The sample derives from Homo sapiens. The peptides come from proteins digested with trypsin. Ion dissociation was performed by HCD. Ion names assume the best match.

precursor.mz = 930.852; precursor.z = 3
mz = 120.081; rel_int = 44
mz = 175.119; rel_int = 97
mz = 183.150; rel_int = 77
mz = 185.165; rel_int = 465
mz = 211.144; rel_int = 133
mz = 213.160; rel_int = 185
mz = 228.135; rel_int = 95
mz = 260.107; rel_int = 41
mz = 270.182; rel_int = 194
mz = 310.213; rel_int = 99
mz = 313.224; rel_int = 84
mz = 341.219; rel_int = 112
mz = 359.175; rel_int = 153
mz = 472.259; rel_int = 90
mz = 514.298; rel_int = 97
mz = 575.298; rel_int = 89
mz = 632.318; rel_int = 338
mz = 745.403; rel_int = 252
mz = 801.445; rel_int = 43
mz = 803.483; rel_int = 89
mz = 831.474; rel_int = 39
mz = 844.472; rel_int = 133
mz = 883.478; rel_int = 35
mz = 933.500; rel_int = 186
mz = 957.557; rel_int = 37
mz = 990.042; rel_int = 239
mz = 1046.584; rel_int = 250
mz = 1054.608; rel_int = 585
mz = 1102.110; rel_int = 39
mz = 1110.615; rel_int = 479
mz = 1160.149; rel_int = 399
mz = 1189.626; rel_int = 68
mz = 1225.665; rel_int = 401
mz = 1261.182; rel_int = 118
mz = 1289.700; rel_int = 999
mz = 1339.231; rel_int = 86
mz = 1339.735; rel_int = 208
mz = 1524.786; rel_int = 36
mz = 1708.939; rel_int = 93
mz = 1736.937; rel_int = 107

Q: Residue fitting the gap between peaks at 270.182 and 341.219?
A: The gap equals 71.037 and corresponds to alanine (A), which has a residue mass of 71.037.

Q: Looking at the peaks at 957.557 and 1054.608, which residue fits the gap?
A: Between the peaks lies a gap of 97.051, matching proline (P), for which the residue mass is 97.053.

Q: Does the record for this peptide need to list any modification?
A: Negative.

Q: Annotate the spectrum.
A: y1 175.119 | y5 575.298 | y6 632.318 | y7 745.403 | y8 844.472 | y9 957.557 | y10 1054.608 | y14++ 801.445 | y16++ 933.500 | y17++ 990.042 | y18++ 1046.584 | y19++ 1110.615 | y20++ 1160.149 | y21++ 1225.665 | y22++ 1261.182 | y23++ 1289.700 | y24++ 1339.231 | b2 213.160 | b3 270.182 | b4 341.219 | b5 472.259 | b15 1736.937 | y19-NH3++ 1102.110 | a2 185.165 | a4 313.224 | a15 1708.939 | LP-CO internal 183.150 | LP internal 211.144 | VQ internal 228.135 | GAM internal 260.107 | PLV internal 310.213 | MVQ internal 359.175 | y24++ isotope 1339.735

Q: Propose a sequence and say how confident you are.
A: IVGAMVQIITYRDYLPLVLGPTAMR
Estimated probability: 99%

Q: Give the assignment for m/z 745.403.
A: The ion y7 accounts for m/z 745.403: the last 7 residues (LGPTAMR), charge 1+.

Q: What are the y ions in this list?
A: y1, y5, y6, y7, y8, y9, y10, y14, y16, y17, y18, y19, y20, y21, y22, y23 and y24.